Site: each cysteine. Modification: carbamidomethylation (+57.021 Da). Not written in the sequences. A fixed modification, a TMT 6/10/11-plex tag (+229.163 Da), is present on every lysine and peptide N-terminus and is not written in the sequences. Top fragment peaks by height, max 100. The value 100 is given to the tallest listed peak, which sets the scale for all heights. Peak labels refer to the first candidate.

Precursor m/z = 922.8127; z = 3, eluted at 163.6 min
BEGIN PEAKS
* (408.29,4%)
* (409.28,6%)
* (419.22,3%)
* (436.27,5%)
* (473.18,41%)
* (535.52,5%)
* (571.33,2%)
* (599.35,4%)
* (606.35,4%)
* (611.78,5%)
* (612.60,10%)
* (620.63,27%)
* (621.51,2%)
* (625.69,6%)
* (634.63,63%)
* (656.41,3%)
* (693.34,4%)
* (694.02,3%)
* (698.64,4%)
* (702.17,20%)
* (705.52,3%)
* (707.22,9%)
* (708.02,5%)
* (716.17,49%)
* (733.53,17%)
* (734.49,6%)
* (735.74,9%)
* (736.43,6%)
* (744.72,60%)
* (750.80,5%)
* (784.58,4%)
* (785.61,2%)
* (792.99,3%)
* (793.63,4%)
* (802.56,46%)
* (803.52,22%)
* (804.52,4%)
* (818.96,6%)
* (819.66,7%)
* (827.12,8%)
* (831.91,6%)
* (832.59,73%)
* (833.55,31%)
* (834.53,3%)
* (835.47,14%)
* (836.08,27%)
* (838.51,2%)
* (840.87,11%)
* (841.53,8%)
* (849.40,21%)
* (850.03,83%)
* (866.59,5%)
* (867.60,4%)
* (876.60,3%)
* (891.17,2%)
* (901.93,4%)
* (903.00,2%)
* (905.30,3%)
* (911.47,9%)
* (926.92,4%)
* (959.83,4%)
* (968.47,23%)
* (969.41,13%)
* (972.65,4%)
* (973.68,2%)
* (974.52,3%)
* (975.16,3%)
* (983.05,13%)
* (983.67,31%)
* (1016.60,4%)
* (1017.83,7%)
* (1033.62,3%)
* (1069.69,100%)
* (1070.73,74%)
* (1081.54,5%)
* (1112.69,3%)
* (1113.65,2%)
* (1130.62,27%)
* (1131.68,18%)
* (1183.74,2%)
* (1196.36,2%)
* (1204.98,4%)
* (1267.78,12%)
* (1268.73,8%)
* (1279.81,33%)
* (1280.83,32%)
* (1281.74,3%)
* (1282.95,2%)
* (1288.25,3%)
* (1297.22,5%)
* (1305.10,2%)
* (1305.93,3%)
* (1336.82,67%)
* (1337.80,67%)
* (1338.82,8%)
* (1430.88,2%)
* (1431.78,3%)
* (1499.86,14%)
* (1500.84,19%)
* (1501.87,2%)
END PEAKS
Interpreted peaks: y_5 606.35 | y_6 705.52 | y_7 802.56 | y_9 972.65 | y_10 1069.69 | y_12 1279.81 | y_13 1336.82 | y_14 1499.86 | y_18++ 968.47 | y_19++ 1017.83 | b_4 733.53 | b_5 832.59 | b_7 1016.60 | b_8 1130.62 | b_9 1267.78 | b_9++ 634.63 | b_10 1430.88 | b_10++ 716.17 | b_11++ 744.72 | b_12++ 792.99 | b_13++ 849.40 | b_16++ 983.05 | b_8-H2O 1112.69 | b_11-H2O++ 735.74 | b_13-H2O++ or b_13-NH3++ 840.87 | b_4 iso1 734.49 | y_7 iso1 803.52 | b_5 iso1 833.55 | y_9 iso1 973.68 | y_10 iso1 1070.73 | b_8 iso1 1131.68 | b_9 iso1 1268.73 | y_12 iso1 1280.83 | y_13 iso1 1337.80
Potential peptides:
- ECTIVPSNHYGPIPGIPVGSTWR	99%
Elemental formula: C122[13C]4H193N32[15N]O35S
Precursor error: +0.0 ppm
From protein: E3 ubiquitin-protein ligase UHRF2 (UHRF2, Q96PU4)
Location: 438-460
Protein's organism: Homo sapiens
Stretches of unproven order: E1-I4, P6-S7, G15-I16, G19-R23

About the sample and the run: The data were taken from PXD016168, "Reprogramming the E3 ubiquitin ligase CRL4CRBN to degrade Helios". Sample organism: Homo sapiens. Sample details: run type: fraction series; strain: Jurkat; material: cells; health: T-cell acute lymphoblastic leukemia cell line; time: 4 hours; tmt channels: vehicle (DMSO) x3, ALV1 1 µM, ALV2 1 µM; fraction: 14. Protease used: trypsin. Fragment spectra were generated by CID and measured on Orbitrap Fusion Lumos. Fragment tolerance: 0.5 m/z.